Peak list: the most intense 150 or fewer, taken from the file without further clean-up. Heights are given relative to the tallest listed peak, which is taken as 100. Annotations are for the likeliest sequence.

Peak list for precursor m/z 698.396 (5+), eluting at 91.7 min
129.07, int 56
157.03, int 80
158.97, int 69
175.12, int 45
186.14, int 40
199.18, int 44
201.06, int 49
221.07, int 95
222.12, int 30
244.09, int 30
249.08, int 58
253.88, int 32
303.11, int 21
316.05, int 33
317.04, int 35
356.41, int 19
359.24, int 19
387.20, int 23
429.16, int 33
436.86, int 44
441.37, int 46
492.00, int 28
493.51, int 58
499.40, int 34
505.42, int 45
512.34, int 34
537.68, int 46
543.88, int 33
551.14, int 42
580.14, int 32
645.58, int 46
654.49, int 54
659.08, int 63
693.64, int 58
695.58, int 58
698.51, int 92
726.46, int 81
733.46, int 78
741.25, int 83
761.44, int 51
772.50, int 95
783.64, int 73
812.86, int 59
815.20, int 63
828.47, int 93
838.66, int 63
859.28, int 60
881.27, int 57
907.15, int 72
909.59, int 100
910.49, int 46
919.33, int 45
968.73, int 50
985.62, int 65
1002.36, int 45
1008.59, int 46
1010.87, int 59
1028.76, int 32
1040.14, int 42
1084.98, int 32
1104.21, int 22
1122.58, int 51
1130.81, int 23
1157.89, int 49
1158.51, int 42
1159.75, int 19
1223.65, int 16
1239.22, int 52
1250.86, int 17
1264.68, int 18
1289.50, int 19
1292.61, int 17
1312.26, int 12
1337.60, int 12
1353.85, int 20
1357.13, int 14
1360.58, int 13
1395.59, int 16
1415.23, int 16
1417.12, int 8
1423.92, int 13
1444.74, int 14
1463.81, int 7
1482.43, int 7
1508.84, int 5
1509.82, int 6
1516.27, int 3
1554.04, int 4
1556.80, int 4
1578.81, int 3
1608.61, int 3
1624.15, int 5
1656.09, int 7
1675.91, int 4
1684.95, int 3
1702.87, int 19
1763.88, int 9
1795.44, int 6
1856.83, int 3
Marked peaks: 158.97 [immonium W]; 175.12 [y1]; 201.06 [b2]; 303.11 [y2]; 441.37 [b8++]; 654.49 [y5]; 695.58 [b7]; 741.25 [y14++]; 838.66 [y7]; 909.59 [y8]; 910.49 [y8 13C]; 1008.59 [y9]; 1010.87 [b9]; 1040.14 [b20++]; 1122.58 [y10]; 1463.81 [y14-NH3]; 1509.82 [b14-H2O]
Best match: LSGKPVLWEPLVHAPLQAAAVTSNVAIALTHQR
Confidence: confident, 98%
Chemical formula: C159H259N45O43 | Theoretical neutral mass: 3486.9463 Da | Backbone bonds with an ion: 13 of 32 | Protein: Potassium/sodium hyperpolarization-activated cyclic nucleotide-gated channel 3 (Hcn3, O88705) | Precursor neutral mass: 3486.944 Da

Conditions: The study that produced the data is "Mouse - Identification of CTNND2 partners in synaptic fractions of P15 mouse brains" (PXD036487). The origin of the sample is Mus musculus. Conditions of this sample: strain: Swiss; material: brain synaptic membrane fraction; time: postnatal day 15. Proteins were cut into peptides with trypsin. Instrument: Orbitrap Fusion; fragmentation: HCD. Fragment m/z values are accurate only to about 0.5.